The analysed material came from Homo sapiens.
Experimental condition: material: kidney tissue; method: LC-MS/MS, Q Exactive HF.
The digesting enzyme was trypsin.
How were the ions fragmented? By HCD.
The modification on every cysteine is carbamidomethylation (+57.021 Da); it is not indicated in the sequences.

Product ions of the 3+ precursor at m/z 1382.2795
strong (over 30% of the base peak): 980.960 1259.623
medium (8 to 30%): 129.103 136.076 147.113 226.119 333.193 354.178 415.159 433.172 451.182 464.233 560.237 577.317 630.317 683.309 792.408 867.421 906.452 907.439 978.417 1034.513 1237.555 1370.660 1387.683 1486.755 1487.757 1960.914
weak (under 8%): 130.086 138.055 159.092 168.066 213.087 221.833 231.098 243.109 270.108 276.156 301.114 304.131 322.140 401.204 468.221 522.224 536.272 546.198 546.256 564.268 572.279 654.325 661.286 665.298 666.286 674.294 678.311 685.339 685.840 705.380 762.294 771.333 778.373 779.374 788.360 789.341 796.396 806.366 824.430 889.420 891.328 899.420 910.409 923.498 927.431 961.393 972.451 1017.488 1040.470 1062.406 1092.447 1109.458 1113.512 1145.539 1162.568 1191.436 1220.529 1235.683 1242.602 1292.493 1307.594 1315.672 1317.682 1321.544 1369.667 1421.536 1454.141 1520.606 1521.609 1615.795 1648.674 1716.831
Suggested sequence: YGTELNQGDMKPPSYDSDEGNETEVQPQQNSQLMWK with an M+1 precursor (probable, 90%)
Intensity explained: 68%
Protein: Striatin (STRN, O43815)
Matched peaks:
| m/z | ion |
|---|---|
| 129.10 | y1-H2O |
| 130.09 | y1-NH3 |
| 136.08 | immonium Y |
| 147.11 | y1 |
| 159.09 | immonium W |
| 213.09 | internal TE-H2O |
| 226.12 | internal QP |
| 231.10 | internal TE |
| 243.11 | internal NQ |
| 301.11 | internal QGD |
| 304.13 | b3-H2O |
| 322.14 | b3 |
| 333.19 | y2 |
| 354.18 | internal QPQ |
| 401.20 | internal GTEL |
| 415.16 | internal NQGD |
| 433.17 | b4-H2O |
| 451.18 | b4 |
| 464.23 | y3 |
| 468.22 | internal PQQN |
| 536.27 | a5 |
| 546.26 | b5-H2O |
| 560.24 | internal PPSYD |
| 564.27 | b5 |
| 577.32 | y4 |
| 630.32 | y10²⁺ |
| 661.29 | b6-NH3 |
| 678.31 | b6 |
| 683.31 | internal PQQNSQ |
| 685.34 | y11-H2O²⁺ |
| 685.84 | y11-H2O²⁺ isotope |
| 705.38 | y5 |
| 778.37 | a7 |
| 779.37 | a7 isotope |
| 788.36 | b7-H2O |
| 789.34 | b7-NH3 |
| 792.41 | y6 |
| 806.37 | b7 |
| 889.42 | y7-NH3 |
| 906.45 | y7 |
| 961.39 | b9-NH3 |
| 978.42 | b9 |
| 1017.49 | y8-NH3 |
| 1034.51 | y8 |
| 1109.46 | b10 |
| 1145.54 | y9-NH3 |
| 1162.57 | y9 |
| 1220.53 | b11-NH3 |
| 1237.56 | b11 |
| 1242.60 | y10-NH3 |
| 1259.62 | y10 |
| 1369.67 | y11-H2O |
| 1370.66 | y11-NH3 |
| 1387.68 | y11 |
| 1454.14 | y25²⁺ |
| 1486.76 | y12 |
| 1487.76 | y12 isotope |
| 1615.80 | y13 |
| 1716.83 | y14 |